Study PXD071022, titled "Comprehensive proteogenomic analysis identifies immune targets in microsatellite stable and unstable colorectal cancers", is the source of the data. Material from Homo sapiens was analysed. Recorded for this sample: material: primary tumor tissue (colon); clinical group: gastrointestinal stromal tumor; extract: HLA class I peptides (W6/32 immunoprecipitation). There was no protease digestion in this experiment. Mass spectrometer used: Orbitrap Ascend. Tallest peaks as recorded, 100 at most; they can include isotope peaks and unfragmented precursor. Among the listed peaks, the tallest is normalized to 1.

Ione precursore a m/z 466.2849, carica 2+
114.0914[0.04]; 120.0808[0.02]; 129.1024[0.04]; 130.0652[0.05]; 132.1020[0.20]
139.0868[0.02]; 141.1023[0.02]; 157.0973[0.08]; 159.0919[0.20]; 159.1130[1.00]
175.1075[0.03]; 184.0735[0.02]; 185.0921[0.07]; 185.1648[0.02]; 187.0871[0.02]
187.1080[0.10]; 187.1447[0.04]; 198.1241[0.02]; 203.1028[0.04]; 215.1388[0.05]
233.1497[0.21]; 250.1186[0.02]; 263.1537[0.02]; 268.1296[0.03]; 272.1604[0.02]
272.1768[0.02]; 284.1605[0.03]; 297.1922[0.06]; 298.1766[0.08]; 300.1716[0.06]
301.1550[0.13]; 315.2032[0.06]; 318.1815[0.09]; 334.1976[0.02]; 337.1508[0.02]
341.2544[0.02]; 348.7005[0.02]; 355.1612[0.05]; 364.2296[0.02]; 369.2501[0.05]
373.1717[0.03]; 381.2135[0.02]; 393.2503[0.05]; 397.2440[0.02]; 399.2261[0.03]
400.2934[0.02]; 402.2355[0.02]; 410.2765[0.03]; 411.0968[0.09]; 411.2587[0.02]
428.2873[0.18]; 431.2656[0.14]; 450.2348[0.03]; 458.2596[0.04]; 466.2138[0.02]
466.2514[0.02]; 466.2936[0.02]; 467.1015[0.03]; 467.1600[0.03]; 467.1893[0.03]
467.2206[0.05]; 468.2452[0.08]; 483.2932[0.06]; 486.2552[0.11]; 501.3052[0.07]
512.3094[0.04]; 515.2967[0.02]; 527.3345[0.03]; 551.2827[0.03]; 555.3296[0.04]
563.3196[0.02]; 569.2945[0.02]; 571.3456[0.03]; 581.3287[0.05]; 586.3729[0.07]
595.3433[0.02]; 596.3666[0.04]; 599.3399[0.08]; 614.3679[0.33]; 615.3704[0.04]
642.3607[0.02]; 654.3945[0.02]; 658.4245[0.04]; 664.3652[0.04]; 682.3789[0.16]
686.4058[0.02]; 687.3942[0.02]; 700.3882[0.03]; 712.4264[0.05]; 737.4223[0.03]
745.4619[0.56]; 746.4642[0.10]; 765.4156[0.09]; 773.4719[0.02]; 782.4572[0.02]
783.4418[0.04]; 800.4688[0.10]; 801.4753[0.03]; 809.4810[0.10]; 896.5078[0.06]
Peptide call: SVSKVLWL (99%)
Mods: none | Molecular formula: C45H74N10O11 | Error: +1.5 ppm | Matched intensity: 48% | Bonds covered: 6 of 7 | Protein: Ras GTPase-activating-like protein IQGAP2 (IQGAP2, Q13576) | Taxon: Homo sapiens
Ions assigned:
132.1020  y1 +L
318.1815  y2 +W
431.2656  y3 +L
658.4245  y5 +KV
745.4619  y6 +S
187.1080  b2 +SV
402.2355  b4 +SK
501.3052  b5 +V
800.4688  b7 +LW
114.0914  y1-H2O
300.1716  y2-H2O
364.2296  y6-H2O++
483.2932  b5-H2O
782.4572  b7-H2O
783.4418  b7-NH3
159.1130  a2
297.1922  VSK-H2O internal
315.2032  VSK internal
341.2544  KVL internal
428.2873  SKVL internal
527.3345  KVLW internal
159.0919  imm W
746.4642  y6 13C
801.4753  b7 13C